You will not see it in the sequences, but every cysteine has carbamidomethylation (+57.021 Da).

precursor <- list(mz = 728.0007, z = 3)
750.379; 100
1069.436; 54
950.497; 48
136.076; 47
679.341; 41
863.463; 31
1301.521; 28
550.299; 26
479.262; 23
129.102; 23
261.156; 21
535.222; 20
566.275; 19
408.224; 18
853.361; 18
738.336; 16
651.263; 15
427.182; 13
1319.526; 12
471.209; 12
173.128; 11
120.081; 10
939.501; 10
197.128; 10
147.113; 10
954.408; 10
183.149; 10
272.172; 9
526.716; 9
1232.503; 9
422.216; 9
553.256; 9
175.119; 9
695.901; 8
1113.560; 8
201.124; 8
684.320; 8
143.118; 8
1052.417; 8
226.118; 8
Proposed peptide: NK[Acetyl]HMNADTDYSIAEAAFNK 60%; else [Acetyl]-NKHMNADTDYSIAEAAFNK 25%
Localization is not certain.
From protein: Maltose/maltodextrin-binding periplasmic protein (malE, P0AEX9) | Organism: Escherichia coli
Explained peaks (top candidate): 120.081 is imm. F | 129.102 is y1-H2O+ | 136.076 is imm. Y | 143.118 is imm. K(ac) | 147.113 is y1+ | 173.128 is SI-CO internal | 201.124 is SI internal | 261.156 is y2+ | 408.224 is y3+ | 422.216 is b3+ | 427.182 is b7++ | 479.262 is y4+ | 535.222 is b9++ | 550.299 is y5+ | 553.256 is b4+ | 651.263 is b11-H2O++ | 679.341 is y6+ | 738.336 is b6+ | 750.379 is y7+ | 853.361 is b7+ | 863.463 is y8+ | 950.497 is y9+ | 954.408 is b8+ | 1052.417 is b9-NH3+ | 1069.436 is b9+ | 1113.560 is y10+ | 1232.503 is b10+ | 1301.521 is b11-H2O+ | 1319.526 is b11+

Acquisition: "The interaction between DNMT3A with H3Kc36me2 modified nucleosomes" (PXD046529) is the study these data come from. Biological source: Homo sapiens. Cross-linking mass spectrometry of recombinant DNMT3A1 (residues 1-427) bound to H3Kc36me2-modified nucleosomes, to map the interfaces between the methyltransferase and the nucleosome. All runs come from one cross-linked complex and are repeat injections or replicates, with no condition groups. Recorded for this sample: material: recombinant DNMT3A1 (1-427) in complex with H3Kc36me2 nucleosomes; treatment: EDC/sulfo-NHS cross-linking; extract: gel bands above DNMT3A1 1-427, tryptic digest. The proteins underwent trypsin digestion. Instrument | Orbitrap Fusion Lumos.